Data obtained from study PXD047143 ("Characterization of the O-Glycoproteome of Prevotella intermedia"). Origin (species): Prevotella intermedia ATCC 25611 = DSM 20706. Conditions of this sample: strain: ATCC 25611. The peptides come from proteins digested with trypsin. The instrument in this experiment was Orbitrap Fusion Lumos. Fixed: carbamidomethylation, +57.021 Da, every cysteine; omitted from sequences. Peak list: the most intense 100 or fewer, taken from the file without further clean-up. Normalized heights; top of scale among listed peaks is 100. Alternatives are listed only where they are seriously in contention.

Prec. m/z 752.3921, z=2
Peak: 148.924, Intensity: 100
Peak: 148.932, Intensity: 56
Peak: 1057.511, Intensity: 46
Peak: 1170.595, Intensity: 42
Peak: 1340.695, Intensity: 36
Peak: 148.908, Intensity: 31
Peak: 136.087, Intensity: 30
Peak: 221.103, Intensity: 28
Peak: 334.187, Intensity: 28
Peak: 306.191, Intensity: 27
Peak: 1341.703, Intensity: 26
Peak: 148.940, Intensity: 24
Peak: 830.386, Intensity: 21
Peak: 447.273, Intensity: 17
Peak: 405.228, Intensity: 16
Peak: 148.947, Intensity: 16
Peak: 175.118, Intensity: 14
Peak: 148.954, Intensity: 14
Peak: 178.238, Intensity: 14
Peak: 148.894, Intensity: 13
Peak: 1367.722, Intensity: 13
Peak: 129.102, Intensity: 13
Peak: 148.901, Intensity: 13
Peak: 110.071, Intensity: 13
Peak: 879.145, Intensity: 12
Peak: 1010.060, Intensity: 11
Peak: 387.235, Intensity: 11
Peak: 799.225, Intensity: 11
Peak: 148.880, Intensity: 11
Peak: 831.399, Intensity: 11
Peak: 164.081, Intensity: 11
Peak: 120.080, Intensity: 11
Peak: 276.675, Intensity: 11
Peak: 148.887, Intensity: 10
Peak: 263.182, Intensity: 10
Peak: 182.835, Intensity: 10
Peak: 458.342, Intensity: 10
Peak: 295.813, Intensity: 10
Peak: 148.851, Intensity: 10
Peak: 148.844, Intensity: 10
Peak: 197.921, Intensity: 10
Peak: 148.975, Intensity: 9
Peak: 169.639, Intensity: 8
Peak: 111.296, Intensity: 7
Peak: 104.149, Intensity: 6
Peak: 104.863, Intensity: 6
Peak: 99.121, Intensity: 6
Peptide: [Delta:H(2)C(2)]-HGIINLYFDVMR (90%)
Mods: an acetaldehyde adduct on the N-terminus
Calculated mass: 1502.7704 Da
Mass error: -0.5 ppm
Intensity explained: 42%
Bonds covered: 7 of 11
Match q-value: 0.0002
From protein: Uncharacterized protein (CUB97_09355, A0A2M8MBF3)
Protein's organism: Prevotella intermedia
Neutral mass: 1502.770 Da
Stretches of unproven order: N5-L6, Y7-D9, V10-M11
Annotation:
| m/z | ion |
|---|---|
| 1057.51 | y8 |
| 1170.60 | y9 |
| 1340.70 | y11 |
| 136.09 | a1 |
| 221.10 | b2 |
| 334.19 | b3 |
| 306.19 | a3 |
| 1341.70 | y11 13C |
| 830.39 | y6 |
| 447.27 | b4 |
| 405.23 | y3 |
| 175.12 | y1 |
| 110.07 | immonium H |
| 164.08 | b1 |
| 120.08 | immonium F |